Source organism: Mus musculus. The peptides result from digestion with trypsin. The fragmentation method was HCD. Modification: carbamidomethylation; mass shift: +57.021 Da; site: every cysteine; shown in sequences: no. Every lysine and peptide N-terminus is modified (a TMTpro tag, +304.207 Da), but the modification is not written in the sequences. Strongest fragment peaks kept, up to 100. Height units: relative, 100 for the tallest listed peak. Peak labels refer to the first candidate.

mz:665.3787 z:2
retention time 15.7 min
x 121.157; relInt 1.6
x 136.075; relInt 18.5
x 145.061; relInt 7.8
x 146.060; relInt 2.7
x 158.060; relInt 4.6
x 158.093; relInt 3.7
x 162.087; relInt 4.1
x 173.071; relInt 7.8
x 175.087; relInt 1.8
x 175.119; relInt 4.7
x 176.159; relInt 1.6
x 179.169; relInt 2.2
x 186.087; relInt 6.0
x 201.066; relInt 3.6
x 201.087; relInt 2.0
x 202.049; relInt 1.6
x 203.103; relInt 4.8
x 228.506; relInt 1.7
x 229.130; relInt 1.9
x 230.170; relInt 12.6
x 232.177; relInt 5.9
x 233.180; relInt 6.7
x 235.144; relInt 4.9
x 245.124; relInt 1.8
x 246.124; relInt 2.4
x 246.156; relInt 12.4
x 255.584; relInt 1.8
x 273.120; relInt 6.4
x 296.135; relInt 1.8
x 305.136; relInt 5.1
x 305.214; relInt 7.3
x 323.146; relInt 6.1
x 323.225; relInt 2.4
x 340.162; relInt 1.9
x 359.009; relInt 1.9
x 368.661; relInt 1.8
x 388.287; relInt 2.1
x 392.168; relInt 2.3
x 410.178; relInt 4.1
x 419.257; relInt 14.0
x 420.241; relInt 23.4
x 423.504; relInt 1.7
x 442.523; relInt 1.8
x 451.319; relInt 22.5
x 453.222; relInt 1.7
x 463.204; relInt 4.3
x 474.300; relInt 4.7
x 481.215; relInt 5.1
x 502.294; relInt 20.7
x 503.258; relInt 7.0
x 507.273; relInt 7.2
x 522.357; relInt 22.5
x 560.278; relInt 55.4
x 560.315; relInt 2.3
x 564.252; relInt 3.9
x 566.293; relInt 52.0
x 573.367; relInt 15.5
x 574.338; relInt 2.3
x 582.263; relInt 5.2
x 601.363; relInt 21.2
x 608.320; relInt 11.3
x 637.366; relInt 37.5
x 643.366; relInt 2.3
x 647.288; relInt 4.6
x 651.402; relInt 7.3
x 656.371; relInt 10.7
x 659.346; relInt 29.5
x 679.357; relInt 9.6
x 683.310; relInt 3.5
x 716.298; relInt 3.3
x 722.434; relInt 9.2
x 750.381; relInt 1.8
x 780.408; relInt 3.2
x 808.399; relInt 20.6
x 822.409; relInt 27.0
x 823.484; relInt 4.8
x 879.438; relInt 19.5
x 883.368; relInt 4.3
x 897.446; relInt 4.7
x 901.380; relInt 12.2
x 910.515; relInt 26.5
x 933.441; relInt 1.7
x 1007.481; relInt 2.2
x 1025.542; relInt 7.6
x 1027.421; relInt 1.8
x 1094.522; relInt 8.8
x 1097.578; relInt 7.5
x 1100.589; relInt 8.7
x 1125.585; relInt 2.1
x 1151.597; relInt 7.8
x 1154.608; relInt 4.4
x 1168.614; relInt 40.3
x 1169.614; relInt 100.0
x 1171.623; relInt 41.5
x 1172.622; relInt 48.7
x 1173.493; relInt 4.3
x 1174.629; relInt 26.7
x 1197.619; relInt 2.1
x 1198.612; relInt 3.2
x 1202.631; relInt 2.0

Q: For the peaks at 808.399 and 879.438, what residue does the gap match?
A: That is a gap of 71.039, so it matches alanine (A) (residue mass 71.037).

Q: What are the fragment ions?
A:
451.319: y1 +K
522.357: y2 +A
651.402: y3 +E
722.434: y4 +A
823.484: y5 +T
910.515: y6 +S
420.241: b1 +D
507.273: b2 +S
608.320: b3 +T
679.357: b4 +A
808.399: b5 +E
879.438: b6 +A
780.408: a5
656.371: precursor-18^2+
305.214: cleaved tag

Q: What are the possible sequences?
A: DSTAEAK, high

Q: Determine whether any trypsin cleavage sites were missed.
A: No.

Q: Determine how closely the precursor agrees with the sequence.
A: m/z calculated: 665.3789. Resulting error: -0.3 ppm.

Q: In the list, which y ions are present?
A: y1, y2, y3, y4, y5 and y6.